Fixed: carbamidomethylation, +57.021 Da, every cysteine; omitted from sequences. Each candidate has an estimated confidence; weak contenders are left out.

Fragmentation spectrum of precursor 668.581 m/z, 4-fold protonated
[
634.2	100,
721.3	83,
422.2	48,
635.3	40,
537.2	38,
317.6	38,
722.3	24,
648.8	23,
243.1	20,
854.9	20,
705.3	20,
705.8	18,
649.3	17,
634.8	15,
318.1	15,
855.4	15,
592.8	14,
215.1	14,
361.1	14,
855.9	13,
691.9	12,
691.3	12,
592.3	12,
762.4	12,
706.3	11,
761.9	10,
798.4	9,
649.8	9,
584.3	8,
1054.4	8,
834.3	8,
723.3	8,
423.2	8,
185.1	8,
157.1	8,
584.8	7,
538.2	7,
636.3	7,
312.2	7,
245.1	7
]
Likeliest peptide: IEFGLDKHENLILADEISPDSCR
Estimated confidence: very strong, 99%
Calculated mass: 2670.2959 Da
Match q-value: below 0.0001
From protein: Phosphoribosylaminoimidazole-succinocarboxamide synthase (purC, Q10VV0)
Residues: 178-200
Precursor neutral mass: 2670.295 Da
Residues whose order the peaks leave open: I1-E2, F3-N10, A14-D15, S21-R23
Annotated peaks: 634.2 (y5) | 721.3 (y6) | 422.2 (y3) | 537.2 (y4) | 317.6 (y5++) | 722.3 (y6 isotope) | 648.8 (b11++) | 243.1 (b2) | 854.9 (b15++) | 705.3 (b12++) | 592.8 (b10++) | 215.1 (a2) | 361.1 (y6++) | 762.4 (b13++) | 834.3 (y7) | 423.2 (y3 isotope) | 157.1 (y1-H2O) | 538.2 (y4 isotope)

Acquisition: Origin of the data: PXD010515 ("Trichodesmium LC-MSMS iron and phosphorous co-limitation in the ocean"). Taxonomy: Trichodesmium erythraeum IMS101. Conditions of this sample: strain: IMS101. Digested with trypsin. Instrument: Orbitrap Fusion. Low-resolution MS/MS; allow 0.5 m/z on fragment masses.